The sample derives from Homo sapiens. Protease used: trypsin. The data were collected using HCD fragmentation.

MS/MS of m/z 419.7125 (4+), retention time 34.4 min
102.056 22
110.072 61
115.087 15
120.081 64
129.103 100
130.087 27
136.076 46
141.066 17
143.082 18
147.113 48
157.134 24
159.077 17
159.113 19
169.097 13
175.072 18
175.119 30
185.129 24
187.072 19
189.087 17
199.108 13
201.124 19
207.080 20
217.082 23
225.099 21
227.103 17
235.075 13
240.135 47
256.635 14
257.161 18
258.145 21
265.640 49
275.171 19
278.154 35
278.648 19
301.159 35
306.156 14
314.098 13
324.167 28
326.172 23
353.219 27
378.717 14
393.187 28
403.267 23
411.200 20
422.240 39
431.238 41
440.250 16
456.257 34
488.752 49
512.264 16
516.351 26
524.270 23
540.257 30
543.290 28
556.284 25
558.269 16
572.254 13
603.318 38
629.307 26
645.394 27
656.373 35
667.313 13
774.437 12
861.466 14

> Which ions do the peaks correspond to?
102.06	imm(E)
110.07	imm(H)
115.09	internal-AA-CO
120.08	imm(F)
129.10	y1-H2O
130.09	y1-NH3
143.08	internal-AA
147.11	y1
159.08	internal-AD-CO
159.11	a2
169.10	b2-H2O
187.07	internal-AD
189.09	internal-SE-CO
217.08	internal-SE
225.10	internal-HS
257.16	y2-H2O
258.15	y2-NH3
275.17	y2
306.16	b3-H2O
324.17	b3
326.17	y8^3
378.72	y6-H2O^2
393.19	b4-H2O
403.27	y3
411.20	b4
431.24	y7^2
488.75	y8^2
516.35	y4
524.27	y9^2
540.26	b5-H2O
558.27	b5
629.31	b6
645.39	y5
774.44	y6
861.47	y7

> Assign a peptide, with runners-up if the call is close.
SVHSFAADSEELKQK (99%)